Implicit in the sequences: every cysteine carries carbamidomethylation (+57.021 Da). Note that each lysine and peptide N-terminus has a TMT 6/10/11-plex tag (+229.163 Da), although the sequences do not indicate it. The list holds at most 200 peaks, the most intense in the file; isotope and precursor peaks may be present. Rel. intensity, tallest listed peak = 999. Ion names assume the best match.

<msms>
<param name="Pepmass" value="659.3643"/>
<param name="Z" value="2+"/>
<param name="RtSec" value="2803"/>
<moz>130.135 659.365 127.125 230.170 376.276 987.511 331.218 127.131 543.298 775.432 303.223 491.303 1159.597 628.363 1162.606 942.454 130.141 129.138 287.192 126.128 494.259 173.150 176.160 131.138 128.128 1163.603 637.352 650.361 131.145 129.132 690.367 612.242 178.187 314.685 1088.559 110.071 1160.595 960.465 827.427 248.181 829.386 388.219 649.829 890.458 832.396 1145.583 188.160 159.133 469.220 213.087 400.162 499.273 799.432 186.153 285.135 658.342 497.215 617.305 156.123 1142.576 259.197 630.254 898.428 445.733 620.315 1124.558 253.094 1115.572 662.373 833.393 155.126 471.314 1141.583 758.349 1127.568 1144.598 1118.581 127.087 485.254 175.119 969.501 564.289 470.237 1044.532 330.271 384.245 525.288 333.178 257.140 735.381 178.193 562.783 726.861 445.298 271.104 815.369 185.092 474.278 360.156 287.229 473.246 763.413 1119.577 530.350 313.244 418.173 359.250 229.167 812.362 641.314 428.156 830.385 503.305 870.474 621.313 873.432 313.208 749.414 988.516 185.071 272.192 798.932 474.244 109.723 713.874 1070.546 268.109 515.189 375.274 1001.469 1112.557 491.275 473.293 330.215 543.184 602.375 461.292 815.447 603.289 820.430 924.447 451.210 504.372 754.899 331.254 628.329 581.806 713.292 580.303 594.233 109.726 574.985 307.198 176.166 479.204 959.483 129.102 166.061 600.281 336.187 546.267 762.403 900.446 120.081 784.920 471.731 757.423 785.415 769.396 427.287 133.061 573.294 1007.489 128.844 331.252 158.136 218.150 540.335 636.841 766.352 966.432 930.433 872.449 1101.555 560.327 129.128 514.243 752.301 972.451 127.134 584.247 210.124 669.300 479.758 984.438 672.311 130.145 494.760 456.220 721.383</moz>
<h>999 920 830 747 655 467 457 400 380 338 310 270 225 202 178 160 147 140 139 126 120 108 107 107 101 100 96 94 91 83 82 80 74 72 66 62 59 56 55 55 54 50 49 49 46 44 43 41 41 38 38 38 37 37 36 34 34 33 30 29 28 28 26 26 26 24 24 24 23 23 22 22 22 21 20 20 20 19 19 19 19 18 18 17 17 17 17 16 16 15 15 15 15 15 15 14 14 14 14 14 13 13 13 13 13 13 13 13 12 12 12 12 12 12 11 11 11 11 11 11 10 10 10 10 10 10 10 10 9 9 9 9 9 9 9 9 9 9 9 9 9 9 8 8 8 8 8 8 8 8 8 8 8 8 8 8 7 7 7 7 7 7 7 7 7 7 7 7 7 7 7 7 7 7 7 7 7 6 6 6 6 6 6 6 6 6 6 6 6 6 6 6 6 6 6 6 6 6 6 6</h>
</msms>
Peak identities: 376.276 y1 | 491.303 y2 | 628.363 y3 | 775.432 y4 | 388.219 y4^2 | 890.458 y5 | 445.733 y5^2 | 987.511 y6 | 494.259 y6^2 | 331.218 b1 | 543.298 b3 | 690.367 b4 | 827.427 b5 | 942.454 b6 | 471.731 b6^2 | 359.250 y1-17 | 473.293 y2-18 | 474.278 y2-17 | 757.423 y4-18 | 872.449 y5-18 | 873.432 y5-17 | 969.501 y6-18 | 485.254 y6-18^2 | 525.288 b3-18 | 924.447 b6-18 | 303.223 a1 | 662.373 a4 | 799.432 a5 | 650.361 prec-18^2 | 659.365 prec^2 | 185.092 internal-PD-28 | 213.087 internal-PD | 253.094 internal-HD | 257.140 internal-FH-28 | 285.135 internal-FH | 360.156 internal-PDF | 400.162 internal-DFH | 497.215 internal-PDFH | 515.189 internal-DFHD | 612.242 internal-PDFHD | 110.071 H immonium | 120.081 F immonium | 230.170 cleaved tag | 126.128 tag reporter | 127.125 tag reporter | 127.131 tag reporter | 127.134 tag reporter | 128.128 tag reporter | 129.128 tag reporter | 129.132 tag reporter | 129.138 tag reporter | 130.135 tag reporter | 130.141 tag reporter | 130.145 tag reporter | 131.138 tag reporter | 131.145 tag reporter | 494.760 y6^2 M+1 | 988.516 y6 M+1
Call: TPDFHDK
Match probability: 99%
Calculated monoisotopic mass: 1316.7130 Da; Precursor mass error: +0.8 ppm; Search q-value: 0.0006; Protein match: Cytochrome c oxidase subunit 7B, mitochondrial (COX7B, P24311); Organism: Homo sapiens; Measured neutral mass: 1316.714 Da; Residues whose order the peaks leave open: none

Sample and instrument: The material is from Homo sapiens. Proteolysis: trypsin. Note that the data were acquired on Q Exactive with HCD fragmentation.